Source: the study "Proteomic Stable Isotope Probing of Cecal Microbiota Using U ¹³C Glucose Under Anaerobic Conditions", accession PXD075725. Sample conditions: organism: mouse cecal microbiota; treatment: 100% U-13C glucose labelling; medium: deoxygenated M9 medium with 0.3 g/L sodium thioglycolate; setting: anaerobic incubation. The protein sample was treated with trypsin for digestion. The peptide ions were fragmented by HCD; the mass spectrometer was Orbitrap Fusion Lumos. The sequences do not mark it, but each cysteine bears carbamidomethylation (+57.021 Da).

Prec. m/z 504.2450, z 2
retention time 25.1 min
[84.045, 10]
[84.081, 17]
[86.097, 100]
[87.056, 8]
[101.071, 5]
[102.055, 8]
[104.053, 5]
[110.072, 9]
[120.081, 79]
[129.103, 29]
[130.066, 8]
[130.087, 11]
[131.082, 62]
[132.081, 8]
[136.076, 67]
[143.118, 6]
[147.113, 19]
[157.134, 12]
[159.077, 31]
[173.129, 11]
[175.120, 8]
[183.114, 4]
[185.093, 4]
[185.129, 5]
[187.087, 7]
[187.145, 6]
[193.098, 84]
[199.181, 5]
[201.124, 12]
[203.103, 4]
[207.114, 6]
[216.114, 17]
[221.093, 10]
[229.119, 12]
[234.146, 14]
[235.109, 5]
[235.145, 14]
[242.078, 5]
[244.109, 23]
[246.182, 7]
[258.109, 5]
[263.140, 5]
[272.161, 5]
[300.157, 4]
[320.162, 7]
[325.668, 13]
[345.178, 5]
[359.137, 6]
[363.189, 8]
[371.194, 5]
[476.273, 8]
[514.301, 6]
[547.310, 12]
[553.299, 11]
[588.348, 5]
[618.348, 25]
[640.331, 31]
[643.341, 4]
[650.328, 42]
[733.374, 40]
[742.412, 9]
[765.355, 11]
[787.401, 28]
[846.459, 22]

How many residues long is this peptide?
9 residues long.

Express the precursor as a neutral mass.
From (m/z − 1.00728) × 2 we get 1006.475 Da.

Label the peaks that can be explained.
  147.11 y1
  246.18 y2
  553.30 y5
  640.33 y6
  787.40 y7
  221.09 b2
  129.10 y1-H2O
  130.09 y1-NH3
  193.10 a2
  84.08 immonium K-NH3
  120.08 immonium F
  136.08 immonium Y

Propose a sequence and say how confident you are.
GYFSGSYVK
Certainty: firm, 99%